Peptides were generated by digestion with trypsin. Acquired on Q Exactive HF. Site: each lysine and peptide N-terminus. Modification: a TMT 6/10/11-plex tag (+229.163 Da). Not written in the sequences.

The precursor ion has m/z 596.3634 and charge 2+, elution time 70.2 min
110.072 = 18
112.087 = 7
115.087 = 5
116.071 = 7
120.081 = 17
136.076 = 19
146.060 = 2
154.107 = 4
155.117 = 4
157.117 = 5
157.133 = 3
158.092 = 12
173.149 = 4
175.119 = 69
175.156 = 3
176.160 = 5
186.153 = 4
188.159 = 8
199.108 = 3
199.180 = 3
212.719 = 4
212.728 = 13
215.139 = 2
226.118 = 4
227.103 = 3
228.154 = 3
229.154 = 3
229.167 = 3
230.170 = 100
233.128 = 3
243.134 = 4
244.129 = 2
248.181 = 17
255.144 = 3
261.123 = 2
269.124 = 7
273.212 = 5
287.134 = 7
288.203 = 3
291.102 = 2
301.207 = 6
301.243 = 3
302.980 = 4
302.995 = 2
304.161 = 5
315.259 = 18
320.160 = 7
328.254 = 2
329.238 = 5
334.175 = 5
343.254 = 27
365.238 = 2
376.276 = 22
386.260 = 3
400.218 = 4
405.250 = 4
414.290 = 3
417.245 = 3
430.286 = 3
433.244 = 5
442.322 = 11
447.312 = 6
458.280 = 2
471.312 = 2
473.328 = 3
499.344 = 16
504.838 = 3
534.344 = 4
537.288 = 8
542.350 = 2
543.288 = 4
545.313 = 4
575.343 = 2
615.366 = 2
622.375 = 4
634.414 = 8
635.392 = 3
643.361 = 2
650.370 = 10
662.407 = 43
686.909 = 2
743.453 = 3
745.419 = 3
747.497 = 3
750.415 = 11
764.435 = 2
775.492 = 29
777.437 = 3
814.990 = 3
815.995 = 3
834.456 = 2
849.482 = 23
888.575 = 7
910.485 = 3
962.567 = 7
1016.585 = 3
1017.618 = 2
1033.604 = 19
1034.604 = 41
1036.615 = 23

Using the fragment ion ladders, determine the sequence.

In neutral form, the 2+ precursor at m/z 596.3634 has a mass of 1190.712 Da.

The y ladder begins at 19.018 (water plus a proton) and is read from the C-terminus:
y1 175.119: +156.101 = R
y2 304.161: +129.042 = E
y3 417.245: +113.084 = L/I
y? 750.415: +333.170 = unidentified residues
y? 849.482: +99.067 = V
Between the last y ion and the whole peptide (MH+): 342.24 = L/I with the terminal +229.16

For the b series, read from the N-terminus and start from a proton (1.007):
b1 343.254: +342.247 = L/I with the terminal +229.16
b2 442.322: +99.068 = V
b3 499.344: +57.022 = G
b4 662.407: +163.063 = Y
b5 775.492: +113.085 = L/I
b6 888.575: +113.083 = L/I
b7 1017.618: +129.043 = E
Whole peptide (MH+, less water) minus the last b ion: 156.09 = R

The spectrum is assigned to IVGYIIER, calculated mass 1190.723 Da. Note that the steps do not separate L from I.

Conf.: 0.99
Peak labels:
112.087 Imm-R-NH3
136.076 Imm-Y
158.092 y1-NH3
175.119 y1
230.170 tag ion
287.134 y2-NH3
304.161 y2
315.259 a1
320.160 int. VGY
334.175 int. GYI
343.254 b1
400.218 y3-NH3
417.245 y3
433.244 int. VGYI
442.322 b2
499.344 b3
634.414 a4
662.407 b4
747.497 a5
750.415 y6
775.492 b5
849.482 y7
888.575 b6
1017.618 b7